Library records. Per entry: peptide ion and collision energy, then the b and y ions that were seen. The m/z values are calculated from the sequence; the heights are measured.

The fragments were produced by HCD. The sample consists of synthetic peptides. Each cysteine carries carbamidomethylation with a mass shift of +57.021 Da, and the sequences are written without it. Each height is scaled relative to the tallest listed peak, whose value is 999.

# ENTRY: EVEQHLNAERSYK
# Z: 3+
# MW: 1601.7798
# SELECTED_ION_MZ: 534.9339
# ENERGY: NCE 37
#;mz;Relative;annotation
1;147.113;240;y1+
2;229.118;130;b2+
3;277.158;40;y4++
4;310.176;60;y2+
5;341.680;10;y5++
6;377.198;50;y6++
7;397.208;70;y3+
8;425.706;30;b7++
9;434.220;180;y7++
10;490.762;230;y8++
11;553.309;170;y4+
12;559.291;909;y9++
13;623.320;120;y10++
14;647.313;30;b11++
15;682.352;210;y5+
16;687.842;370;y11++
17;728.844;80;b12++
18;736.362;80;b6+
19;737.376;110;y12++
20;753.389;400;y6+
21;850.405;240;b7+
22;867.432;999;y7+
23;980.516;689;y8+
24;1117.575;160;y9+

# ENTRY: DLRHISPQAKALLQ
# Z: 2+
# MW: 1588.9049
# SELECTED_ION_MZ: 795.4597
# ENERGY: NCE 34
#;mz;Relative;annotation
1;147.076;410;y1+
2;260.160;260;y2+
3;373.245;20;y3+
4;385.219;210;b3+
5;410.227;50;b7++
6;444.282;20;y4+
7;474.257;300;b8++
8;478.282;30;y9++
9;509.775;250;b9++
10;522.278;120;b4+
11;572.377;70;y5+
12;573.823;340;b10++
13;609.341;999;b11++
14;635.362;380;b5+
15;665.883;559;b12++
16;681.404;10;y12++
17;722.394;659;b6+
18;737.946;120;y13++
19;868.525;50;y8+
20;947.506;220;b8+
21;955.557;20;y9+
22;1018.543;330;b9+
23;1146.638;150;b10+
24;1205.700;20;y11+
25;1217.675;60;b11+
26;1330.759;40;b12+

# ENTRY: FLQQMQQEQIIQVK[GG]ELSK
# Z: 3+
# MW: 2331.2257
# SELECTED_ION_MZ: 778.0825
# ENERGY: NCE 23
#;mz;Relative;annotation
1;147.113;230;y1+
2;234.145;340;y2+
3;261.160;729;b2+
4;347.229;160;y3+
5;389.218;609;b3+
6;409.243;80;y6++
7;473.272;150;y7++
8;476.271;290;y4+
9;517.277;300;b4+
10;529.814;400;y8++
11;586.356;80;y9++
12;648.317;380;b5+
13;714.906;100;y11++
14;718.409;679;y5+
15;776.376;280;b6+
16;817.478;529;y6+
17;842.965;220;y13++
18;904.435;170;b7+
19;908.485;260;y14++
20;928.988;80;b14++
21;945.536;999;y7+
22;972.515;290;y15++
23;1033.477;110;b8+
24;1036.544;200;y16++
25;1058.620;699;y8+
26;1093.567;110;b17++
27;1161.536;300;b9+
28;1171.704;160;y9+
29;1274.620;170;b10+

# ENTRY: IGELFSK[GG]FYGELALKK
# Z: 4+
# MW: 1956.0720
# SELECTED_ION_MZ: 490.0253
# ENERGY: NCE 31
#;mz;Relative;annotation
1;147.113;170;y1+
2;171.113;270;b2+
3;230.168;50;y4++
4;275.208;220;y2+
5;286.710;170;y5++
6;300.155;849;b3+
7;351.231;20;y6++
8;379.742;170;y7++
9;388.292;310;y3+
10;413.239;170;b4+
11;437.587;50;y10+++
12;459.329;569;y4+
13;461.274;430;y8++
14;466.598;100;y11+++
15;515.621;110;y12+++
16;534.808;370;y9++
17;553.315;230;y13+++
18;560.308;110;b5+
19;572.413;360;y5+
20;596.329;80;y14+++
21;615.337;200;y15+++
22;647.340;70;b6+
23;655.877;350;y10++
24;699.393;899;y11++
25;701.456;110;y6+
26;758.477;899;y7+
27;772.927;999;y12++
28;829.469;589;y13++
29;889.478;50;b7+
30;921.540;340;y8+
31;1036.546;40;b8+
32;1068.609;280;y9+

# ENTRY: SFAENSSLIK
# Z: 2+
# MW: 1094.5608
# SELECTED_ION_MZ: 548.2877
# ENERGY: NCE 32
#;mz;Relative;annotation
1;147.113;80;y1+
2;235.108;440;b2+
3;260.197;70;y2+
4;306.145;80;b3+
5;373.281;40;y3+
6;460.313;40;y4+
7;547.345;80;y5+
8;661.388;240;y6+
9;790.430;310;y7+
10;861.468;999;y8+
11;1008.536;20;y9+

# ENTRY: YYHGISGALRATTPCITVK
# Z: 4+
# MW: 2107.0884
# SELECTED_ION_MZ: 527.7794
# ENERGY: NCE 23
#;mz;Relative;annotation
1;147.113;90;y1+
2;230.660;40;y4++
3;246.181;20;y2+
4;317.653;40;b5++
5;347.229;180;y3+
6;359.202;999;y6++
7;361.169;50;b6++
8;389.680;40;b7++
9;430.891;120;b12+++
10;460.313;290;y4+
11;463.262;10;y13+++
12;464.193;40;b3+
13;464.574;40;b13+++
14;492.273;60;y14+++
15;521.214;50;b4+
16;559.791;10;b10++
17;573.819;40;y10++
18;594.661;60;y17+++
19;595.309;90;b11++
20;620.344;200;y5+
21;630.361;140;y11++
22;634.298;140;b5+
23;645.833;360;b12++
24;649.016;150;y18+++
25;665.879;120;y12++
26;694.390;290;y13++
27;696.357;769;b13++
28;717.396;689;y6+
29;721.330;30;b6+
30;737.906;340;y14++
31;778.352;40;b7+
32;818.444;10;y7+
33;824.899;130;b15++
34;849.389;20;b8+